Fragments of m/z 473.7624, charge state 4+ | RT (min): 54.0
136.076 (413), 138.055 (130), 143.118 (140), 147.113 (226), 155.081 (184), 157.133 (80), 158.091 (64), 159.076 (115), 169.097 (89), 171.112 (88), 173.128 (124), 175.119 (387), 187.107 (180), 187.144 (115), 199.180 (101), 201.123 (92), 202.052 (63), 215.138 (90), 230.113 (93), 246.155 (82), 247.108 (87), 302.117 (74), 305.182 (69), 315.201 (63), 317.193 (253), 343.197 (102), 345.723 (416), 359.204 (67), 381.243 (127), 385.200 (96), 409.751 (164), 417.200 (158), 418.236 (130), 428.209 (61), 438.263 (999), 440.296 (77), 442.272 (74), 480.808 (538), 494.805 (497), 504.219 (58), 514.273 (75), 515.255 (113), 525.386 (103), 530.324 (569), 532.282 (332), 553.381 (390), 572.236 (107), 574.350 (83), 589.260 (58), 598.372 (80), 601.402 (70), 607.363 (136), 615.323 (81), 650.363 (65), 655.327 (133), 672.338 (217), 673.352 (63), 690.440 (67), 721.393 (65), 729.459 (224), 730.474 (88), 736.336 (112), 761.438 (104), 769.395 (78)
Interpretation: RVAIIHAGGLAPGM[Oxidation]NTAAR
Match confidence: near certain
Modifications: oxidation on M14; Theoretical neutral mass: 1891.0210 Da; Stretches of unproven order: R1-I4
Fragment annotation:
  175.119 y1
  246.155 y2
  317.193 y3
  418.236 y4
  532.282 y5
  736.336 y7
  417.200 y8(2+)
  440.296 b4
  553.381 b5
  690.440 b6
  345.723 b6(2+)
  381.243 b7(2+)
  409.751 b8(2+)
  438.263 b9(2+)
  494.805 b10(2+)
  530.324 b11(2+)
  607.363 b13(2+)
  158.091 y1-17
  514.273 y5-18
  515.255 y5-17
  615.323 y6-64
  672.338 y7-64
  769.395 y8-64
  385.200 y8-64(2+)
  525.386 a5
  143.118 internal VA-28
  155.081 internal PG
  169.097 internal AP
  171.112 internal VA
  302.117 internal PGM[Oxidation]

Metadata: The sample: organism: Homo sapiens; material: dental calculus (archaeological). Peptides were generated by digestion with trypsin. Instrument and fragmentation method: Q Exactive Plus, HCD.